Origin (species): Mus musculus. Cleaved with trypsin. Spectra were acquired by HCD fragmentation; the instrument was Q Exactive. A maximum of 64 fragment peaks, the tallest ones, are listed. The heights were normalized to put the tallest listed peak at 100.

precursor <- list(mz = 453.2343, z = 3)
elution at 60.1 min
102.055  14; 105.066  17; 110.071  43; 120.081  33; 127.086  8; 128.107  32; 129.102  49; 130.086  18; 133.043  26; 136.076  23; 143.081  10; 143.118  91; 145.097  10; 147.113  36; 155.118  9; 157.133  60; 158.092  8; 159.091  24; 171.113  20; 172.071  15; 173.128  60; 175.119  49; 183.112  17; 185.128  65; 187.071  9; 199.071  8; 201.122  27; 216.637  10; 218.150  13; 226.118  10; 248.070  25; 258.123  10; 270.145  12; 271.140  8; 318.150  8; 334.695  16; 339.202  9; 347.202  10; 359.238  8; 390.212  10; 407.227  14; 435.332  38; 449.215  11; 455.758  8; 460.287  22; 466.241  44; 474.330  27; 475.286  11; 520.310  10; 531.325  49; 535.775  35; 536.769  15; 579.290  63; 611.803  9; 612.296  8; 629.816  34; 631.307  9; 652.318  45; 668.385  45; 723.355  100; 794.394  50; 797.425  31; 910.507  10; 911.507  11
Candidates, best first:
#1 VTSC[Carbamidomethyl]LEHALTAR: 99%
Mods: carbamidomethylation on C4
Elemental formula: C56H96N18O19S
Calculated monoisotopic mass: 1356.6820 Da
Backbone bonds with an ion: 10 of 11
Neutral mass: 1356.681 Da
Fragment assignments:
175.119	y1
347.202	y3
460.287	y4
531.325	y5
668.385	y6
334.695	y6²⁺
797.425	y7
910.507	y8
455.758	y8²⁺
535.775	y9²⁺
579.290	y10²⁺
629.816	y11²⁺
201.122	b2
158.092	y1-NH3
390.212	y7-H2O²⁺
183.112	b2-H2O
270.145	b3-H2O
173.128	a2
102.055	E immonium
110.071	H immonium
133.043	C(cam) immonium
911.507	y8 M+1